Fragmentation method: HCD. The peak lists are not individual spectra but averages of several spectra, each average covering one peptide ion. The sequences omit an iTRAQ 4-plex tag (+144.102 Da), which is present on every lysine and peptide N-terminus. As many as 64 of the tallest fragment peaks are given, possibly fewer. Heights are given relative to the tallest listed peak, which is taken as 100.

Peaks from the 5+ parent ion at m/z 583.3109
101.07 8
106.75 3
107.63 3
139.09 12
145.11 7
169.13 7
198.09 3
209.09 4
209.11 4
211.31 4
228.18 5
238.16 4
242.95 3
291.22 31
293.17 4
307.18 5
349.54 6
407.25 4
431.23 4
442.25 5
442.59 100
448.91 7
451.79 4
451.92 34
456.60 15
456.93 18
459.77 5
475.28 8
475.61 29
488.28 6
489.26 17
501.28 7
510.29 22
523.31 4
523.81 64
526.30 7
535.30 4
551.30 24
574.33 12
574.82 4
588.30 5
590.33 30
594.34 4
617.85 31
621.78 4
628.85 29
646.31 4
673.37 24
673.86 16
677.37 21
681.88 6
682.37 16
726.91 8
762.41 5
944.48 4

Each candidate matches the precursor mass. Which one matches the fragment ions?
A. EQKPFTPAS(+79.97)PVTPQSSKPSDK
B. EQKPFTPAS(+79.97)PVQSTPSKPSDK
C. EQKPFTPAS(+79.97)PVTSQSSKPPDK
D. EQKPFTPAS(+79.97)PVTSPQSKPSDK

Choice B, EQKPFTPAS(+79.97)PVQSTPSKPSDK.

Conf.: probable
Lower-ranked matches: EQKPFT(+79.97)PASPVQSTPSKPSDK, unlikely
Annotation (best match): 291.22 [y1], 590.33 [y4], 475.28 [y6^2], 523.81 [y7^2], 349.54 [y7^3], 574.33 [y8^2], 617.85 [y9^2], 681.88 [y10^2], 459.77 [b5^2], 510.29 [b6^2], 594.34 [b8^2], 673.37 [y10-17^2], 501.28 [b6-18^2], 628.85 [b9-98^2], 677.37 [b10-98^2], 726.91 [b11-98^2], 101.07 [Q immonium], 145.11 [whole tag], 574.82 [y8^2+i], 673.86 [y10-17^2+i]